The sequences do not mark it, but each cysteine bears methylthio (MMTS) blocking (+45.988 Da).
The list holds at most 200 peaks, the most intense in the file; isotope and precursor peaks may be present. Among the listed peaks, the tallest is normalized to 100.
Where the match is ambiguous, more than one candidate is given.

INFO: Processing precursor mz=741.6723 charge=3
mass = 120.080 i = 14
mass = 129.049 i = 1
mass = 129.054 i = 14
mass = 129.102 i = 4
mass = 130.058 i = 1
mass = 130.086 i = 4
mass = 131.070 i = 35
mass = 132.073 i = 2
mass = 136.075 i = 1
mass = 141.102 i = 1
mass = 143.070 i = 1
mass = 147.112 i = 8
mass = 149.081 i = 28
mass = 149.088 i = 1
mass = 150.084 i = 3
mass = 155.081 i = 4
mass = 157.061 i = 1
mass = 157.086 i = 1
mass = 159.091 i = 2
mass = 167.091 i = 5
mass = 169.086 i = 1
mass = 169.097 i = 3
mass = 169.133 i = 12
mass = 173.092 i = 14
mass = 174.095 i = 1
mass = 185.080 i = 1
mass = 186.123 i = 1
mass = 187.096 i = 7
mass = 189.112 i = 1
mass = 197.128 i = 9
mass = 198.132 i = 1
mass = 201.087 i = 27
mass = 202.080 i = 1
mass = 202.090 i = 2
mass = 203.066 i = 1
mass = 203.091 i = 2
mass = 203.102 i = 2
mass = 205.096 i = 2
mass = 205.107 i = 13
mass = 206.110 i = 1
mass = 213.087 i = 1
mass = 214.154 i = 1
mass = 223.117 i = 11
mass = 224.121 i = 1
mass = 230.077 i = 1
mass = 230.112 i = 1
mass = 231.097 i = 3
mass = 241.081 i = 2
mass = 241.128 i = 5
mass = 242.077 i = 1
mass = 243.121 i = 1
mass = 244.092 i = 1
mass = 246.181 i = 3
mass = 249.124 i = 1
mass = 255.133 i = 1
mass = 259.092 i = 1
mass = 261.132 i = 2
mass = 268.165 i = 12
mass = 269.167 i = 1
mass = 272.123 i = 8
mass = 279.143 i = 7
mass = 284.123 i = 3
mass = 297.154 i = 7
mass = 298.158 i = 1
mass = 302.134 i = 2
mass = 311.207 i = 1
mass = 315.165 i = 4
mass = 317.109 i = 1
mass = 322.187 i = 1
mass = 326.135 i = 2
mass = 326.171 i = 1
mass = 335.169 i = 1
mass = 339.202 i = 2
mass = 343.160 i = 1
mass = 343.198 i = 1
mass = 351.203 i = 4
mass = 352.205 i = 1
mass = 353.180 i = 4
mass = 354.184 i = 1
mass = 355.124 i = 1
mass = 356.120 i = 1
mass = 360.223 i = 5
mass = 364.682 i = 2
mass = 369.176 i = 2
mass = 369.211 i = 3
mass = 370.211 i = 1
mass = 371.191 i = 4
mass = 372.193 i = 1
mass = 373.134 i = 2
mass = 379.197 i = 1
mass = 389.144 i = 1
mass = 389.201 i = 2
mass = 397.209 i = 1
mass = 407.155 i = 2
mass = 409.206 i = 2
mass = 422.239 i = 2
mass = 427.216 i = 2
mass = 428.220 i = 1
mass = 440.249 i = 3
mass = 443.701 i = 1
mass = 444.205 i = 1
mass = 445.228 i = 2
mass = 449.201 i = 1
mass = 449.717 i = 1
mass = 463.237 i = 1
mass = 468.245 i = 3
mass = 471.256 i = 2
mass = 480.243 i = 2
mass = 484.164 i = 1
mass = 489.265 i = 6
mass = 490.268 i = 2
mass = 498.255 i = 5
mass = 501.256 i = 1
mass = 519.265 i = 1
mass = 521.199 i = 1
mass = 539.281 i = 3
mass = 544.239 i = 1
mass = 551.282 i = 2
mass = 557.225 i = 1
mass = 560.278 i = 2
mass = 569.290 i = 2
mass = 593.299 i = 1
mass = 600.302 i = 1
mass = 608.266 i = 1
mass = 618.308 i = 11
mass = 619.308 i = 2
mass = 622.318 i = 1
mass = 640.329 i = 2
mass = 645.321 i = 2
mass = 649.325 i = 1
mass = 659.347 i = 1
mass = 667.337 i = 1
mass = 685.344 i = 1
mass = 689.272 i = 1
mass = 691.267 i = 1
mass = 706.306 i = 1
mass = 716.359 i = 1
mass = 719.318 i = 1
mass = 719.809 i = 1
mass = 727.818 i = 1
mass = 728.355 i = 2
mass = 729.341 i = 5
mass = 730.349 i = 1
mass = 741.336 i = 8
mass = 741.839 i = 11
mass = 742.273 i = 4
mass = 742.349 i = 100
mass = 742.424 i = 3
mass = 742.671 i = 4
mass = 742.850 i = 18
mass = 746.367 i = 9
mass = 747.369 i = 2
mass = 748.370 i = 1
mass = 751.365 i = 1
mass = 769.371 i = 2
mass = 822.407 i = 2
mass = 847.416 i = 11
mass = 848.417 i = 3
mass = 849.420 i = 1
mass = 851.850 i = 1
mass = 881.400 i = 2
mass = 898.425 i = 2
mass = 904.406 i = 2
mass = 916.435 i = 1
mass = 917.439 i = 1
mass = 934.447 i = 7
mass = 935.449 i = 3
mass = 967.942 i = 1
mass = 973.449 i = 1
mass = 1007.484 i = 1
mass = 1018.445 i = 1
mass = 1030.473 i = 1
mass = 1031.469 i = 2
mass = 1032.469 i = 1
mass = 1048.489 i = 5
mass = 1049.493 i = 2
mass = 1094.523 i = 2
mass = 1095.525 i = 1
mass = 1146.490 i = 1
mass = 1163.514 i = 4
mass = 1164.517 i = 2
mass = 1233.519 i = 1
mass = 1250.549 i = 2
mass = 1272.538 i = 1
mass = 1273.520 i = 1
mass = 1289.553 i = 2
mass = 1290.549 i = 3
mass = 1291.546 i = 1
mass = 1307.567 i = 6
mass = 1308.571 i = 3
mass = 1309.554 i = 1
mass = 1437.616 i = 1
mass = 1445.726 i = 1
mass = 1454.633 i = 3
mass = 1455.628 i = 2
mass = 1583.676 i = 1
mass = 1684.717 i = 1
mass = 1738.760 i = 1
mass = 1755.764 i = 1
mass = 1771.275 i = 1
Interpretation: AEAPVATEFGSN(deam)NSTQEENVK
Chance of being right: 0.95
Modified residues: deamidation on N12 | Elemental formula: C92H143N25O39 | Calculated mass: 2221.9975 Da | Precursor mass error: -1.1 ppm | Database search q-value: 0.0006 | Protein: Uncharacterized protein (AXG93_163s1270, A0A176VCA7) | Position in protein: 1203-1223 | Species: Marchantia polymorpha | Measured neutral mass: 2221.995 Da | Order not fixed by the main ion series: A1-E2
Peaks accounted for:
ion	m/z
y1	147.112
y2	246.181
y3	360.223
y4	489.265
y5	618.308
y6	746.367
y7	847.416
y8	934.447
y9	1048.489
y10	1163.514
y11	1250.549
y12	1307.567
y13	1454.633
y13^2	727.818
y14	1583.676
y15	1684.717
y16	1755.764
b2	201.087
b3	272.123
b4	369.176
b5	468.245
b6	539.281
b7	640.329
b8	769.371
b9	916.435
b13	1289.553
y1-H2O	129.102
y1-NH3	130.086
y3-NH3	343.198
y4-H2O	471.256
y5-H2O	600.302
y6-H2O	728.355
y6-NH3	729.341
y6-H2O^2	364.682
y9-H2O	1030.473
y9-NH3	1031.469
y10-NH3	1146.490
y11-NH3	1233.519
y12-NH3	1290.549
y13-NH3	1437.616
b7-H2O	622.318
b8-H2O	751.365
b9-H2O	898.425
b13-NH3	1272.538
a2	173.092
a5	440.249
int. AP-CO	141.102
int. AP	169.097
int. PV-CO	169.133
int. PV	197.128
int. NS	202.080
int. SN(deam)	203.066
int. TE-CO	203.102
int. FG	205.096
int. TE-H2O	213.087
int. N(deam)N	230.077
int. TQ	230.112
int. TE	231.097
int. EE-H2O	241.081
int. EN	244.092
int. EE	259.092
int. APV	268.165
int. ATE-H2O	284.123
int. ATE	302.134
int. SN(deam)N	317.109
int. APVA	339.202
int. ENV	343.160
int. EEN-H2O	355.124
int. PVAT	369.211
int. EEN	373.134
int. EAPV	397.209
int. FGSN(deam)	407.155
int. ATEF	449.201
int. PVATE	498.255
int. PVATEF	645.321
imm(F)	120.080
a2 13C	174.095
int. PV 13C	198.132
b2 13C	202.090
int. APV 13C	269.167
int. PVAT 13C	370.211
y4 13C	490.268
y5 13C	619.308
y6-NH3 13C	730.349
y6 13C	747.369
y6 13C2	748.370
y7 13C	848.417
y7 13C2	849.420
b9 13C	917.439
y8 13C	935.449
y9-NH3 13C	1032.469
y9 13C	1049.493
y10 13C	1164.517
y12-NH3 13C	1291.546
y12 13C	1308.571
y13 13C	1455.628

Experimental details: Sample organism: Marchantia polymorpha. Digestion: trypsin. Fragment spectra were generated by HCD and measured on Orbitrap Exploris 480.